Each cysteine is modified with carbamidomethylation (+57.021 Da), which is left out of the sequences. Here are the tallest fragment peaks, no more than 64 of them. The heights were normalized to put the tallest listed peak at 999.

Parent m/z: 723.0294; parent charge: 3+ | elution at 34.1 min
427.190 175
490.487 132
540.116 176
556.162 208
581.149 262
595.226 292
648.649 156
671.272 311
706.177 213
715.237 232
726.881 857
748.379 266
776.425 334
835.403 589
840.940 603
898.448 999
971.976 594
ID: [-17.0265]-QIFDEVWRKFSGLGQMSR - 90%
Theoretical neutral mass: 2166.0680 Da | Bond coverage: 7 of 17 | Order taken from the database: Q1-I2, W7-F10, G12-R18
Matched peaks:
| m/z | ion |
|---|---|
| 748.379 | y7 |
| 835.403 | y8 |
| 726.881 | y12^2+ |
| 776.425 | y13^2+ |
| 840.940 | y14^2+ |
| 898.448 | y15^2+ |
| 971.976 | y16^2+ |

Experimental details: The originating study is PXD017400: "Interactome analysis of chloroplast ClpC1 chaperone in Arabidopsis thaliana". The sample was obtained from Arabidopsis thaliana. Sample details: material: rosette leaf, StrepTactin affinity eluate. The protease used was trypsin. The mass spectrometer used for acquisition was Q Exactive.